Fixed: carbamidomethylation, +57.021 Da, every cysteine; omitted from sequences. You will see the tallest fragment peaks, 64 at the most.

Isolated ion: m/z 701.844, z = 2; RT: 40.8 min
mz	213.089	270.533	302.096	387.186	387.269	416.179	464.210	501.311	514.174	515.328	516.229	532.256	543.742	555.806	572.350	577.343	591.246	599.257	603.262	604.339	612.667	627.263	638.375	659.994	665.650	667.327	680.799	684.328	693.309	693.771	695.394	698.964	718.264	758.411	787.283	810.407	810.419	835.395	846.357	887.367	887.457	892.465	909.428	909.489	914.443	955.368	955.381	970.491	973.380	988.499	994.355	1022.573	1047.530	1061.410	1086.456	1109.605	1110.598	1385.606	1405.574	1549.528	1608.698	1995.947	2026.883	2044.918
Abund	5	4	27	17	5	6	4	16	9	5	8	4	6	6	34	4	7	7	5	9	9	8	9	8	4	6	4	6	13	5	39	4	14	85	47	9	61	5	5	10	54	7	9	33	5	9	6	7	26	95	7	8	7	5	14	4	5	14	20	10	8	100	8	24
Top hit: GEDITEGEGGGIIR
Assignment confidence: 90%
Modifications: none | Formula: C57H95N17O24
Assignments:
515.328 → y5
572.350 → y6
758.411 → y8
887.457 → y9
988.499 → y10
302.096 → b3
516.229 → b5
970.491 → y10-18
627.263 → b6-18

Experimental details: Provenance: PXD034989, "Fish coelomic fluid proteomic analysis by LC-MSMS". Proteolysis was carried out with trypsin. Spectra were acquired on timsTOF Pro.